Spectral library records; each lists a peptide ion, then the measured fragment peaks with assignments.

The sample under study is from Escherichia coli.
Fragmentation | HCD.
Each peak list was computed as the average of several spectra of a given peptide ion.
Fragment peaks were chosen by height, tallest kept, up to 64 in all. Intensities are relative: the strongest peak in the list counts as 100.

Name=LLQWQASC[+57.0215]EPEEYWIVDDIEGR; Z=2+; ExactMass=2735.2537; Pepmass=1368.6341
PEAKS
232.143/57 y2
242.152/29 internal LQ
298.121/26
355.237/81 b3
474.272/63 y4
541.315/25 b4
589.299/73 y5
704.326/60 y6
803.396/77 y7
916.474/53 y8
1102.566/32 y9
1620.767/92 y13
1621.763/100 y13 M+1
1997.863/45
2067.889/29 y17
2068.880/45 y17 M+1
Confidence: high, 99%

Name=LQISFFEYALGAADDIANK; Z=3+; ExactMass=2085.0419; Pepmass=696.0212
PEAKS
147.113/8 y1
155.082/9
157.134/8
169.134/8
171.113/9
175.120/6
183.150/8
195.113/6
197.129/9
200.140/7
201.124/8
211.145/8
215.140/46
225.124/8 b2-17
226.119/14
227.103/13
229.155/54
230.115/7
244.130/20 y2-17
245.111/14
261.157/21 y2
263.140/11
277.119/9
284.124/13
302.099/7 internal ADD
326.208/87
332.194/27 y3
342.182/7
344.185/11
360.193/15
397.210/10
445.279/14 y4
455.267/8
493.208/7
496.277/11
515.251/6
560.306/15 y5
571.324/7 b5-18
583.327/25
589.338/7 b5
606.294/7
620.345/7
625.316/11
638.354/11
675.333/23 y6
722.336/8
727.309/8
736.407/7 b6
739.363/14
746.370/35 y7
817.408/24 y8
834.468/12
835.442/7
847.438/8 b7-18
852.453/29
865.449/36 b7
874.429/100 y9
933.542/8
953.462/8
987.511/26 y10
1028.511/11 b8
1032.606/11
1058.551/9 y11
1066.542/9
Confidence: high, 99%

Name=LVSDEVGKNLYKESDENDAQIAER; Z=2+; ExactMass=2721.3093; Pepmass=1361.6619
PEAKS
90.095/18
92.564/13
110.071/40
120.081/13
129.102/57
136.076/21 immonium Y
137.116/27
158.092/6 y1-17
167.092/6
175.119/56 y1
183.112/11
185.127/22 internal IA
185.165/34 a2
186.123/24 internal GK
201.087/11 internal AE
201.123/13 internal EV-28
203.066/33 internal SD
213.159/26 b2
226.118/15
228.134/13 internal NL
229.118/6 internal EV
245.077/19 internal DE
249.124/9
269.124/11
344.145/10 internal DEV
373.150/15
375.197/23 y3
412.181/14
413.166/6
415.217/12 b4
445.191/10
488.282/13 y4
516.265/15 a5
544.260/28 b5
590.307/6
616.338/14 y5
687.377/100 y6
802.401/15 y7
916.444/13 y8
918.515/10
925.466/11 b9-17
942.486/21 b9
1027.574/10
1040.997/11
1045.488/43 y9
1090.535/9
1155.049/6
1161.521/13
1230.533/10
1247.544/41 y11
1318.673/13
1353.636/12
1376.587/32 y12
1504.683/35 y13
1508.752/24
1526.782/25
1527.766/15
1667.732/17 y14
1780.820/6 y15
1781.820/10 y15 M+1
1820.896/13
1822.896/9
1838.930/11
1894.850/12
Confidence: high, 99%

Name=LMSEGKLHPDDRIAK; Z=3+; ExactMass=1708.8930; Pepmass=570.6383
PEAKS
129.103/32 y1-18
130.087/9 y1-17
147.114/9 y1
169.135/95
186.125/12 internal GK
217.139/81 a2
245.133/19 b2
407.727/18 y7(2+)
497.276/8
515.283/10
602.364/15 y5
624.348/9
625.357/22 y11(2+)
652.343/16
669.346/16
689.875/10 y12(2+)
724.391/10 y13-18(2+)
733.396/100 y13(2+)
789.908/7 y14-18(2+)
798.916/34 y14(2+)
814.447/50 y7
951.504/19 y8
1064.587/10 y9
Confidence: high, 99%

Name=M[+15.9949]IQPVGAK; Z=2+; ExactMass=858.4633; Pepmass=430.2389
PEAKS
101.071/17 immonium Q
102.055/5
110.071/31
124.112/8
129.102/54 y1-18
130.032/8
130.086/36 y1-17
136.062/14
136.076/8
141.102/17
143.118/14
147.113/69 y1
148.043/5
152.107/5
157.134/10
158.092/8
159.077/8
167.055/7
169.134/84
171.113/25
175.119/30
185.129/36
197.129/16 b2-64
200.139/5 y2-18
208.108/10
209.092/7
214.155/11
218.151/17 y2
232.141/8
233.132/100 a2
242.150/8
252.134/17
254.150/18 internal PVG
260.197/17
261.127/13 b2
271.177/6
275.172/64 y3
280.129/8
280.165/8
284.197/11
297.192/16
304.162/13
307.177/6
308.161/11
359.029/16
361.714/9
365.182/23
374.240/21 y4
384.225/6
389.185/12 b3
398.240/9 p-64(2+)
401.178/8
413.214/6
448.256/5
453.238/6
458.309/14
471.293/81 y5
505.278/8
573.337/9
581.341/30
582.326/49 y6-17
599.352/7 y6
609.336/11
722.419/29
Confidence: high, 99%